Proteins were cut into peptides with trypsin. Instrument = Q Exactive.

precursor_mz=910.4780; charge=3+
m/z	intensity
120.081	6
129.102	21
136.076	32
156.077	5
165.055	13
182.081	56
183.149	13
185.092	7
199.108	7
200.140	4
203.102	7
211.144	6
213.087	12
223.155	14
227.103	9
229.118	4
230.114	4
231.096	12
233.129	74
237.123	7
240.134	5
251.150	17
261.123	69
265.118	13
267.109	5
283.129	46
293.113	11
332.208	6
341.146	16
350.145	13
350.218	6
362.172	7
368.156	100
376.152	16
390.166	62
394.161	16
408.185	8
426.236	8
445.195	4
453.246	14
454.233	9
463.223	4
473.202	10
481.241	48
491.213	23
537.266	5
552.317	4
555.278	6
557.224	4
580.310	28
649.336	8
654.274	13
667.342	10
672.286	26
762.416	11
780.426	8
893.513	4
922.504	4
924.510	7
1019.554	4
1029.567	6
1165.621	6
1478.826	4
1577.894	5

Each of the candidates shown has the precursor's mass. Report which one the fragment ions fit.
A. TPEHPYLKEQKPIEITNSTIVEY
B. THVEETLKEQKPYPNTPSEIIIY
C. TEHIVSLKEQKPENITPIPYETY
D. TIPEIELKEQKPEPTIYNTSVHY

C, TEHIVSLKEQKPENITPIPYETY. Matched b and y ions: 2 for A, 1 for B, 11 for C and 1 for D.

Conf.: 90%
What each peak is: b3 368.156, int(PY-CO) 233.129, int(PY) 261.123, int(PYE) 390.166, y1 182.081, b4 481.241, y2 283.129, imm Y 136.076, b5 580.310, y5 672.286, int(PYET) 491.213, int(HI) 251.150, int(PEN) 341.146, y3-H2O 394.161, int(HI-CO) 223.155, a4 453.246, y2-H2O 265.118, y5-H2O 654.274, b3-H2O 350.145, int(PI-CO) 183.149, b2 231.096, b2-H2O 213.087, int(YE) 293.113, b7-H2O 762.416, b6 667.342, int(PENI) 454.233, int(PE) 227.103, b6-H2O 649.336, b7 780.426, int(NITP) 426.236, int(TP) 199.108, a2 203.102, int(PI) 211.144, int(HIV) 350.218, int(PENIT) 555.278, b18^2 1029.567, b10 1165.621, int(EH) 267.109, a5 552.317, b9-H2O 1019.554, y4-H2O 557.224